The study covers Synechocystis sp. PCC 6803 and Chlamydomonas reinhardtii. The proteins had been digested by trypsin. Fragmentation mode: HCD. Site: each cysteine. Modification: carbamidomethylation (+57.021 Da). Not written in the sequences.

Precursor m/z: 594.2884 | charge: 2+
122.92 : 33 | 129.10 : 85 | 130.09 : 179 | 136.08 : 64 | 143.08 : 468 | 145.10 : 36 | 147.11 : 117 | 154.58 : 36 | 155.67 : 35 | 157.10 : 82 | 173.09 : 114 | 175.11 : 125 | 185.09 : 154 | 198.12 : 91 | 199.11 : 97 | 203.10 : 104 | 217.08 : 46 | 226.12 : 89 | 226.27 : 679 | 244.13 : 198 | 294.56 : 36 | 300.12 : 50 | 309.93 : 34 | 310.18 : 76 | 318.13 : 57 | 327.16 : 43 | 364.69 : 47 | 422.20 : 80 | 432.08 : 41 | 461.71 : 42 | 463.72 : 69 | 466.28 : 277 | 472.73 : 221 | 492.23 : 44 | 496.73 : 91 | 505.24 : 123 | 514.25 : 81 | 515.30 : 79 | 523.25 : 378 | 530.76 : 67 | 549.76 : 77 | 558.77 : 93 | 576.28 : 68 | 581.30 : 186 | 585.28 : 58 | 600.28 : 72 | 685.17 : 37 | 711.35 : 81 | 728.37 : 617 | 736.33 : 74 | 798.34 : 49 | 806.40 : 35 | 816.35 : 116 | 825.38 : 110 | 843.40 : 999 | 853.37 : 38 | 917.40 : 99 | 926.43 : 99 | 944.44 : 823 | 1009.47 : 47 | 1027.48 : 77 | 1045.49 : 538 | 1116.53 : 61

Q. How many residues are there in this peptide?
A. 10 amino acid residues.

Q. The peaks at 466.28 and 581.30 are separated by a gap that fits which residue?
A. The gap comes to 115.02. The residue that fits is aspartate (D), residue mass 115.03.

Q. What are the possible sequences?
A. AATTDFDRYK
Probability: 99%

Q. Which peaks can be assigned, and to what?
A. {"y1-H2O": 129.10, "y1-NH3": 130.09, "imm(Y)": 136.08, "b2": 143.08, "int(AT-CO)": 145.10, "y1": 147.11, "int(AT)": 173.09, "int(TT-CO)": 175.11, "int(TT-H2O)": 185.09, "int(TT)": 203.10, "int(TD)": 217.08, "b3-H2O": 226.12, "b3": 244.13, "int(TTD-H2O)": 300.12, "y2": 310.18, "int(TTD)": 318.13, "b4-H2O": 327.16, "y5++": 364.69, "y6++": 422.20, "y7-H2O++": 463.72, "y3": 466.28, "y7++": 472.73, "y8-H2O++": 514.25, "y8++": 523.25, "y9-H2O++": 549.76, "y9++": 558.77, "y4": 581.30, "precursor-H2O++": 585.28, "y5-NH3": 711.35, "y5": 728.37, "y6-H2O": 825.38, "y6": 843.40, "y7-H2O": 926.43, "y7": 944.44, "y8-H2O": 1027.48, "y8": 1045.49, "y9": 1116.53}

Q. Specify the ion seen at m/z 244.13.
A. m/z 244.13 = b3; the first 3 residues (AAT), charge 1+.